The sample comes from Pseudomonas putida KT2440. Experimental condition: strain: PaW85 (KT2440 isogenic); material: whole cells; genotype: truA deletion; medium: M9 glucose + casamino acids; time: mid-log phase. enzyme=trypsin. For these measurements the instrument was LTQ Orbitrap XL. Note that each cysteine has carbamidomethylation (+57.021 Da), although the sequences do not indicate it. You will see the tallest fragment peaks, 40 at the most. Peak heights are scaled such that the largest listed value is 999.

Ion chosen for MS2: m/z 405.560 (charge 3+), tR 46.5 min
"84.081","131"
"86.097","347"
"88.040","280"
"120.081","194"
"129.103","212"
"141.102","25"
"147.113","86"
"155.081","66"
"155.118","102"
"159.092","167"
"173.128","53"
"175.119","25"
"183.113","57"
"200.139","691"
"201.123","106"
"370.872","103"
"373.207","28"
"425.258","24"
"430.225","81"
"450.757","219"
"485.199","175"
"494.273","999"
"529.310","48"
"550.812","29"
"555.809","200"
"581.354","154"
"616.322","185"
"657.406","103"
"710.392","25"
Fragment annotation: 147.113 y1 +K, 373.207 y3 +PE, 529.310 y4 +R, 657.406 y5 +K, 450.757 y7++ +GW, 494.273 y8++ +S, 550.812 y9++ +I, 129.103 y1-H2O, 200.139 a2, 173.128 IS-CO internal, 183.113 IS-H2O internal, 201.123 IS internal, 84.081 K-NH3 immonium, 86.097 L/I immonium, 159.092 W immonium
Proposed peptides: {"NISGWKRPEK": "almost certain"}
Modified residues: none; Backbone bonds with an ion: 7 of 9; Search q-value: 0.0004; Organism: Pseudomonas putida; Observed mass: 1213.658 Da; Order not fixed by the main ion series: G4-W5, P8-E9